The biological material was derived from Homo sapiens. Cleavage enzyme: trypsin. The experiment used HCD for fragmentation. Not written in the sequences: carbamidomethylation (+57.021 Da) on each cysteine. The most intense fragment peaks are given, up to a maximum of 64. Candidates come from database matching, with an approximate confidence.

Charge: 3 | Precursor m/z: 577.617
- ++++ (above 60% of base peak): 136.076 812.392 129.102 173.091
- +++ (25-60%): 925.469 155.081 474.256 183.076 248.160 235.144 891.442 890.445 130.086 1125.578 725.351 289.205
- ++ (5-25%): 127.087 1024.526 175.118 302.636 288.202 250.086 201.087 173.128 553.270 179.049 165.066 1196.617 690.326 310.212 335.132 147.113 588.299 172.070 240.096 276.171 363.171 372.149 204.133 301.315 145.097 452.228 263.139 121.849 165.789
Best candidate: [+42.0106]-ASGNYATVISHNPETK (prob. 99%)
Formula: C74H115N21O27 | Intensity explained: 60% | Backbone bonds with an ion: 12 of 15 | Protein's organism: Homo sapiens | Order not shown by the fragments: A1-S2, G3-N4, P13-E14
Marked peaks: 129.102 [y1-H2O], 130.086 [y1-NH3], 136.076 [imm Y], 147.113 [y1], 172.070 [int. GN], 173.091 [a2], 183.076 [b2-H2O], 201.087 [b2], 240.096 [b3-H2O], 248.160 [y2], 335.132 [int. GNY], 372.149 [b4], 474.256 [y4], 588.299 [y5], 725.351 [y6], 812.392 [y7], 925.469 [y8], 1024.526 [y9], 1125.578 [y10], 1196.617 [y11]